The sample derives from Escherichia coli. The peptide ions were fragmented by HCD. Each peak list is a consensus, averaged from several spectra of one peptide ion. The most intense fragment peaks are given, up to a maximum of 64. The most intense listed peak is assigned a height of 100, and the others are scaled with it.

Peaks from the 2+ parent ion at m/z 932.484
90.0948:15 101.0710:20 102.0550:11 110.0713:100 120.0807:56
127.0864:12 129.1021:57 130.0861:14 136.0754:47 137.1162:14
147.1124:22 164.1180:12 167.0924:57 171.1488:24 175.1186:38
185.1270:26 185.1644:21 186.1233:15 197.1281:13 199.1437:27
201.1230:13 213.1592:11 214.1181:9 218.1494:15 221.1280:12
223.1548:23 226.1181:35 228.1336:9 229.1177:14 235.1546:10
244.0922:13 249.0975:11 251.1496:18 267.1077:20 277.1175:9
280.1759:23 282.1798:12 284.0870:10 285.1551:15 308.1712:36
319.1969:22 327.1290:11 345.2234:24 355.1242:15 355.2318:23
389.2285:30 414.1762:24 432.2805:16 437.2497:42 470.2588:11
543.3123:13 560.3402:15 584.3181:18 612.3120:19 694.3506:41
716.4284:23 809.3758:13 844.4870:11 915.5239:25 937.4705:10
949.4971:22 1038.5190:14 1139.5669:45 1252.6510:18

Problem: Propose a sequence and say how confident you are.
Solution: VVFEHITTKDAADYVR (99%)

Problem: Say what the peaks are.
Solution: y1 at 175.1186; y3 at 437.2497; y6 at 694.3506; y7 at 809.3758; y8 at 937.4705; y9 at 1038.5190; y10 at 1139.5669; y11 at 1252.6510; b2 at 199.1437; b5 at 612.3120; a2 at 171.1488; a5 at 584.3181; FEH internal at 414.1762; immonium E at 102.0550; immonium H at 110.0713; immonium F at 120.0807; immonium Y at 136.0754

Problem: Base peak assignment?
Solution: What appears at m/z 110.0713 is immonium H, namely the immonium ion of histidine.

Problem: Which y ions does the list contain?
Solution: y1, y3, y6, y7, y8, y9, y10 and y11.

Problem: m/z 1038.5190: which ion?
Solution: m/z 1038.5190 = y9; the last 9 residues (TKDAADYVR), charge 1+.

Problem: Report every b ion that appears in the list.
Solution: b2 and b5.